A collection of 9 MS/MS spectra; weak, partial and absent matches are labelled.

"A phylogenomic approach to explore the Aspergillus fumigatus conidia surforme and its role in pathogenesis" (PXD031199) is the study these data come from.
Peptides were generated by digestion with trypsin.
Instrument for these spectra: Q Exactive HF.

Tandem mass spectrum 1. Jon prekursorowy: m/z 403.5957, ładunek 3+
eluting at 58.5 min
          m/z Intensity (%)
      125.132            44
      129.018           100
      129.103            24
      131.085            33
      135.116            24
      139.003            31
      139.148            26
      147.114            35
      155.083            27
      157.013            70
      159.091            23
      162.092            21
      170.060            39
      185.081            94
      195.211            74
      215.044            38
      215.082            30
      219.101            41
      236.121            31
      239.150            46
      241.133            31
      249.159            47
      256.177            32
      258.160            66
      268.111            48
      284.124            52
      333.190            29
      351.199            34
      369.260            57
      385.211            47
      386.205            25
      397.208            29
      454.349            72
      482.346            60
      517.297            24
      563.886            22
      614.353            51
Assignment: VRLILPGELAK
Match confidence: confident, 99%
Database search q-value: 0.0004
Cleavage: one end was not made by the enzyme
Ion assignments: 129.103 -> y1-H2O, 147.114 -> y1, 239.150 -> b2-NH3, 256.177 -> b2, 369.260 -> b3, 454.349 -> a4, 482.346 -> b4, 517.297 -> y5, 614.353 -> y6

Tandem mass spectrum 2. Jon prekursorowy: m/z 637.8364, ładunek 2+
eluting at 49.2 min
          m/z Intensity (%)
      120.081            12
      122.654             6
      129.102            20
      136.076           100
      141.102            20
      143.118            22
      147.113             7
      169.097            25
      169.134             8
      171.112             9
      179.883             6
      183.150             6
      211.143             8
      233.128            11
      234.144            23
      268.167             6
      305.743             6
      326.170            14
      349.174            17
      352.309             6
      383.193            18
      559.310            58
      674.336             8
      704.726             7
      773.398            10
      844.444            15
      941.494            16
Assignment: GIYPAVDPLDSK
Match confidence: confident, 99%
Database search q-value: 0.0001
Cleavage: one end was not made by the enzyme
Ion assignments: 129.102 -> y1-H2O, 136.076 -> Y immonium, 141.102 -> int. PA-CO, 143.118 -> a2, 147.113 -> y1, 169.097 -> int. PA, 171.112 -> b2, 183.150 -> int. PL-CO, 211.143 -> int. PL, 234.144 -> y2, 268.167 -> int. PAV, 326.170 -> int. DPL, 349.174 -> y3, 383.193 -> int. PAVD, 559.310 -> y5, 674.336 -> y6, 773.398 -> y7, 844.444 -> y8, 941.494 -> y9

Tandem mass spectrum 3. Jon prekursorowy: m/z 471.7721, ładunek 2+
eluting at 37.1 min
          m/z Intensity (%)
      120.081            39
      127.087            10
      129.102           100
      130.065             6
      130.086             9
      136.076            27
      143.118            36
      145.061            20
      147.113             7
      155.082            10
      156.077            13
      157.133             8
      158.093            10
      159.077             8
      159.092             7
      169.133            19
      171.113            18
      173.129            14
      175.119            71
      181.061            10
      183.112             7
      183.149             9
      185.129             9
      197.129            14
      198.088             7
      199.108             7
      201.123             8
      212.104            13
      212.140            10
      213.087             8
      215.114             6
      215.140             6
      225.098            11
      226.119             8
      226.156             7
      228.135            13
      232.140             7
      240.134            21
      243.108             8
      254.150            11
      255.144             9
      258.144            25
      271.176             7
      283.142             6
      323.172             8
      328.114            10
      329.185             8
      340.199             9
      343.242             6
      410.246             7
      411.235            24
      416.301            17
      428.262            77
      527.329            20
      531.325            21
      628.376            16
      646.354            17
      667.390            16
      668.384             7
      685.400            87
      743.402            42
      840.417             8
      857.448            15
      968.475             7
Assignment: SGIGTVPVGR
Match confidence: confident, 99%
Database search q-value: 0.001
Cleavage: one end was not made by the enzyme
Ion assignments: 145.061 -> b2, 158.093 -> y1-NH3, 175.119 -> y1, 215.114 -> y2-NH3, 228.135 -> int. GIG, 232.140 -> y2, 240.134 -> b3-H2O, 254.150 -> int. PVG, 258.144 -> b3, 411.235 -> y4-NH3, 428.262 -> y4, 527.329 -> y5, 628.376 -> y6, 667.390 -> y7-H2O, 685.400 -> y7

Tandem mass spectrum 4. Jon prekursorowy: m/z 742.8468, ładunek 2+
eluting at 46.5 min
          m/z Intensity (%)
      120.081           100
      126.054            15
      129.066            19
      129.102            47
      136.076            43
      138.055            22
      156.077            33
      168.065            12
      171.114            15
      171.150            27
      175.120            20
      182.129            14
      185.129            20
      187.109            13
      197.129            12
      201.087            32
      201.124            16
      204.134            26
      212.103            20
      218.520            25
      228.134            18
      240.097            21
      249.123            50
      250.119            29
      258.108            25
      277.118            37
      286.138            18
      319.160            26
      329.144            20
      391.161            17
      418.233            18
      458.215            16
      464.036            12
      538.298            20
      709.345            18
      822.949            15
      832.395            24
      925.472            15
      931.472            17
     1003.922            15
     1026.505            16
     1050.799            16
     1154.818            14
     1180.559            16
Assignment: FENYVADVEVDGK
Match confidence: confident, 99%
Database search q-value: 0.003
Cleavage: one end was not made by the enzyme
Ion assignments: 120.081 -> F immonium, 129.102 -> y1-H2O, 136.076 -> Y immonium, 187.109 -> y2-NH3, 204.134 -> y2, 249.123 -> a2, 277.118 -> b2, 286.138 -> int. VAD, 319.160 -> y3, 391.161 -> b3, 418.233 -> y4, 832.395 -> y8, 931.472 -> y9

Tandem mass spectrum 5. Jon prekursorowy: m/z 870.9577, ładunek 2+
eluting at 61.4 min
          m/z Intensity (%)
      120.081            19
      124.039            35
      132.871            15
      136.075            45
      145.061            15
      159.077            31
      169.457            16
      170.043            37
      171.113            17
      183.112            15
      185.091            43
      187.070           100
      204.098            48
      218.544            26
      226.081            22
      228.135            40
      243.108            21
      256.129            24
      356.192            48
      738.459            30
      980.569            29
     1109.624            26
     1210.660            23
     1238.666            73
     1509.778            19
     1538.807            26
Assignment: LNQILRIEEELGENA
Match confidence: fairly confident, 90%
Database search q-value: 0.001
Cleavage: one end was not made by the enzyme
Ion assignments: 171.113 -> int. LG, 187.070 -> y2-NH3, 204.098 -> y2, 228.135 -> b2, 243.108 -> int. NQ, 356.192 -> b3, 738.459 -> b6, 1109.624 -> b9, 1238.666 -> b10

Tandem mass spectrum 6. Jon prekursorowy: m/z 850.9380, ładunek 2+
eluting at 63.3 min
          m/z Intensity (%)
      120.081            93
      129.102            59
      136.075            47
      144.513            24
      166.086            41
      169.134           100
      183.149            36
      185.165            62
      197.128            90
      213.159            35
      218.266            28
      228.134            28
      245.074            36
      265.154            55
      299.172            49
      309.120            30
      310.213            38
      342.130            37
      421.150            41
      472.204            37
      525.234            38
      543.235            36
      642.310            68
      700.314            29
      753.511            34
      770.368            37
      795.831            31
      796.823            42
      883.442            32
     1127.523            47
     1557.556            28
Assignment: AAGVEDVQIDEPVLVF
Match confidence: confident, 99%
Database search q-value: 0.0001
Cleavage: one end was not made by the enzyme
Ion assignments: 120.081 -> F immonium, 166.086 -> y1, 228.134 -> int. AGV, 265.154 -> y2, 299.172 -> b4, 310.213 -> int. PVL, 342.130 -> int. DEP, 472.204 -> int. EDVQ, 525.234 -> b6-H2O, 543.235 -> b6, 642.310 -> b7, 770.368 -> b8, 883.442 -> b9, 1127.523 -> b11

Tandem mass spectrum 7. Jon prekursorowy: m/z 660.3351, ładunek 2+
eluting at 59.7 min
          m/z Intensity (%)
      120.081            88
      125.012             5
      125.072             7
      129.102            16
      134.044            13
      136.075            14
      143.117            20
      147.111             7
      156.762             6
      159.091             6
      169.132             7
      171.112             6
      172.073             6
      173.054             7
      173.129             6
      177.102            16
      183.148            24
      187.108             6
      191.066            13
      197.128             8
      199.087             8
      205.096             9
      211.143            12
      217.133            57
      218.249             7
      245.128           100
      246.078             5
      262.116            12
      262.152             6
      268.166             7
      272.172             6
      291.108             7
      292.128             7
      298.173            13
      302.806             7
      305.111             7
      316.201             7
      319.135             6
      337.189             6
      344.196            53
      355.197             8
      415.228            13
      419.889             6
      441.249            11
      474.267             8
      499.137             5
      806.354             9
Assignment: AVPFVPISGFNGD
Match confidence: fairly confident, 85%
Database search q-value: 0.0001
Cleavage: one end was not made by the enzyme
Ion assignments: 120.081 -> F immonium, 134.044 -> y1, 143.117 -> a2, 171.112 -> b2, 173.054 -> y2-H2O, 191.066 -> y2, 268.166 -> b3, 292.128 -> int. SGF, 298.173 -> int. PIS, 305.111 -> y3, 344.196 -> int. VPF, 355.197 -> int. PISG, 415.228 -> b4, 441.249 -> int. PFVP, 806.354 -> y8

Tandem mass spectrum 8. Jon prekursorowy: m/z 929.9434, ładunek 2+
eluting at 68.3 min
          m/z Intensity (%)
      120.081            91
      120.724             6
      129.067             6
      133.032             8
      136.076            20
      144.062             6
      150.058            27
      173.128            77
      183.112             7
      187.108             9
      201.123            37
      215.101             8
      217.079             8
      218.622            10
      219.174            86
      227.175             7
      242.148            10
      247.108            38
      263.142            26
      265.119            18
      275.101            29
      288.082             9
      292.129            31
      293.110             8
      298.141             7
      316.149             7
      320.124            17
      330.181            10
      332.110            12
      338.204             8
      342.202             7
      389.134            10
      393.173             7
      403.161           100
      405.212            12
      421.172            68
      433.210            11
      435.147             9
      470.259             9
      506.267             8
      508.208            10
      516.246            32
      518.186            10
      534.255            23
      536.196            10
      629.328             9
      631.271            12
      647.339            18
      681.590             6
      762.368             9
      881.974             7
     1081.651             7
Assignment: EYQLLDVTDDGFLSLM
Match confidence: fairly confident, 90%
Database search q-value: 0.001
Cleavage: one end was not made by the enzyme
Ion assignments: 120.081 -> F immonium, 136.076 -> Y immonium, 150.058 -> y1, 173.128 -> int. VT-CO, 183.112 -> int. VT-H2O, 187.108 -> int. DV-CO, 201.123 -> int. VT, 215.101 -> int. DV, 217.079 -> int. TD, 227.175 -> int. LL, 242.148 -> int. QL, 263.142 -> y2, 265.119 -> a2, 275.101 -> b2-H2O, 288.082 -> int. DDG, 292.129 -> int. YQ, 293.110 -> b2, 298.141 -> int. DVT-H2O, 316.149 -> int. DVT, 320.124 -> int. DGF, 332.110 -> int. TDD, 342.202 -> int. LLD, 393.173 -> a3, 403.161 -> b3-H2O, 405.212 -> int. YQL, 421.172 -> b3, 433.210 -> int. DGFL, 435.147 -> int. DDGF, 470.259 -> int. QLLD, 516.246 -> b4-H2O, 534.255 -> b4, 629.328 -> b5-H2O, 647.339 -> b5, 762.368 -> b6

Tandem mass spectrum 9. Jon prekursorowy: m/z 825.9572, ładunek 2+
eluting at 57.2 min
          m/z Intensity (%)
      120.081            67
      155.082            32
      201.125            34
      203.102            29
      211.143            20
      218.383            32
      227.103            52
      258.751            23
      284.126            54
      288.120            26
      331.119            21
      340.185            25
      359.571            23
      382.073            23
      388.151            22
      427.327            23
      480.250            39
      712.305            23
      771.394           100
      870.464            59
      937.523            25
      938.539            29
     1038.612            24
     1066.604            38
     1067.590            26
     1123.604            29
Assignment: RTGEIVDVPVGPELLG
Match confidence: leaning, 65%
Ion assignments: 284.126 -> int. GPE, 288.120 -> int. TGE, 340.185 -> int. PEL, 771.394 -> b7, 870.464 -> b8, 1066.604 -> b10, 1123.604 -> b11